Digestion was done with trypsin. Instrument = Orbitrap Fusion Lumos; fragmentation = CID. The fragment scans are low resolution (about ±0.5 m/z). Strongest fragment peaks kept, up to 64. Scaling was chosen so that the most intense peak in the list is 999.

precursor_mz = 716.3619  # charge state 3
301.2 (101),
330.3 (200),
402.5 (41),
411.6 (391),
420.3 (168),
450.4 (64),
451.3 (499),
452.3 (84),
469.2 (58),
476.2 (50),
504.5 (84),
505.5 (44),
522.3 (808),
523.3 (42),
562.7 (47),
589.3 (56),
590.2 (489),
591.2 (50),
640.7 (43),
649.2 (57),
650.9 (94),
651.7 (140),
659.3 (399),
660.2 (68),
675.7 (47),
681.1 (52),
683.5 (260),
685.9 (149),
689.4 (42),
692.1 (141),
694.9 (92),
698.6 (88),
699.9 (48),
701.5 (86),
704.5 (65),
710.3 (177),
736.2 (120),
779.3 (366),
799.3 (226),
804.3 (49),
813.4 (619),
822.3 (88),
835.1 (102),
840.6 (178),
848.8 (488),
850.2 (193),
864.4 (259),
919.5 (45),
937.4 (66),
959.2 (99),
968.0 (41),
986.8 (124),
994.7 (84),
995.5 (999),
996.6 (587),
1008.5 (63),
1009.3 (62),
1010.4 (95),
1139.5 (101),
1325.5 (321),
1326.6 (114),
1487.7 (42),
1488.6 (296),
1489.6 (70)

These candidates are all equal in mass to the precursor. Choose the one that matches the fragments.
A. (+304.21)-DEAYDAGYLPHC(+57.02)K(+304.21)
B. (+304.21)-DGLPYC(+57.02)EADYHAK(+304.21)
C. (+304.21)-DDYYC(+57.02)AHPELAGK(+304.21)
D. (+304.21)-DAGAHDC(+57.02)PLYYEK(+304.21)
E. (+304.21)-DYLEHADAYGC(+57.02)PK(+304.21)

B fits best. Totals of matched b and y ions: 5 for A, 22 for B, 8 for C, 4 for D and 5 for E.

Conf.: high
Fragment assignments: y1 +K(+304.21) at 451.3, y2 +A at 522.3, y3 +H at 659.3, y3(2+) at 330.3, y4 +Y at 822.3, y4(2+) at 411.6, y5 +D at 937.4, y5(2+) at 469.2, y6 +A at 1008.5, y6(2+) at 504.5, y8(2+) +C(+57.02)E at 649.2, y10(2+) +PY at 779.3, y12(2+) +GL at 864.4, b1 +(+304.21)-D at 420.3, b3 +GL at 590.2, b6 +PYC(+57.02) at 1010.4, b7 +E at 1139.5, b9 +AD at 1325.5, b10 +Y at 1488.6, b11(2+) +H at 813.4, b12(2+) +A at 848.8, y5-H2O at 919.5, prec-H2O(3+) at 710.3, y1 iso1 at 452.3, y2 iso1 at 523.3, b3 iso1 at 591.2, y3 iso1 at 660.2, b9 iso1 at 1326.6, b10 iso1 at 1489.6